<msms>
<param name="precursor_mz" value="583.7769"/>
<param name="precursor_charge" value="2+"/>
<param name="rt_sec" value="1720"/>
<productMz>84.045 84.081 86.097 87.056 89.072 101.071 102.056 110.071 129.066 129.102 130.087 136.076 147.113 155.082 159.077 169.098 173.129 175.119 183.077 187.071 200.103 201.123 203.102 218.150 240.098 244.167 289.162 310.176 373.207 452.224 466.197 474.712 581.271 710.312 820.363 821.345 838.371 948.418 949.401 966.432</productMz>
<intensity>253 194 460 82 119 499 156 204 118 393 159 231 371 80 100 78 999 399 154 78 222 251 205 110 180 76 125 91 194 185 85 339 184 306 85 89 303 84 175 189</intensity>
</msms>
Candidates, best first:
1) SLQQEEYNR (confidence 99%)
Mods: none; Molecular formula: C48H75N15O19; Intensity explained: 63%; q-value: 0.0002; Order not fixed by the main ion series: S1-L2
Fragment annotation:
84.05  immonium E-H2O
86.10  immonium L/I
87.06  immonium N
101.07  immonium Q
102.06  immonium E
136.08  immonium Y
173.13  a2
175.12  y1
201.12  b2
289.16  y2
452.22  y3
474.71  y7-H2O^2
581.27  y4
710.31  y5
820.36  y6-H2O
821.35  y6-NH3
838.37  y6
948.42  y7-H2O
949.40  y7-NH3
966.43  y7

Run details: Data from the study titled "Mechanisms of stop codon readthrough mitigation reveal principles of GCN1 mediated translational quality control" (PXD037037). Organisms in this study: Caenorhabditis elegans and Homo sapiens. The proteins had been digested by trypsin. Fragment spectra were generated by HCD and measured on Q Exactive HF.